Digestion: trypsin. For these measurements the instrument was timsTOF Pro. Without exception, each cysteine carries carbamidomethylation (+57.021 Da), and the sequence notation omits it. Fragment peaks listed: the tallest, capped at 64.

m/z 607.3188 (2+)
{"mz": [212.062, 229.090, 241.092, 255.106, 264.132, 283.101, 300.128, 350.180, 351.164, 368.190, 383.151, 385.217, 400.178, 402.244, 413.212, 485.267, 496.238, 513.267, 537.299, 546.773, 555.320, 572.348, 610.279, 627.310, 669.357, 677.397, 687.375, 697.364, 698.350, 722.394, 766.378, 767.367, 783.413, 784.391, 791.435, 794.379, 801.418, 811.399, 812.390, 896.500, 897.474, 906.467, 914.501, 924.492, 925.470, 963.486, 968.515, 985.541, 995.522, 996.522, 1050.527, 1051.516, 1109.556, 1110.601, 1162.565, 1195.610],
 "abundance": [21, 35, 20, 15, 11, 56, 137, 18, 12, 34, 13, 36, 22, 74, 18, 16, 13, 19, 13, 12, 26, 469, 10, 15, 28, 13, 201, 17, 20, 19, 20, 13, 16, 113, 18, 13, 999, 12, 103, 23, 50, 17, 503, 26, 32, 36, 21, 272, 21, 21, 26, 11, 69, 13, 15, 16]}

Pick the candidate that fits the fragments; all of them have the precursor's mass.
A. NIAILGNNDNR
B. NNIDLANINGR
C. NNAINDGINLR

Choose C, NNAINDGINLR. Matched b and y ions per candidate: 1 for A, 2 for B and 10 for C.

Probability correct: 99%
Explained peaks: y_7 (801.418) | y_8 (914.501) | y_5 (572.348) | y_9 (985.541) | y_6 (687.375) | b_3 (300.128) | y_7-NH3 (784.391) | b_8 (812.390) | y_3 (402.244) | b_3-NH3 (283.101) | y_8-NH3 (897.474) | y_3-NH3 (385.217) | b_2 (229.090) | y_5-NH3 (555.320) | internal INDG (400.178) | b_2-NH3 (212.062) | y_9-NH3 (968.515) | b_4 (413.212) | y_7-H2O (783.413) | b_8-H2O (794.379)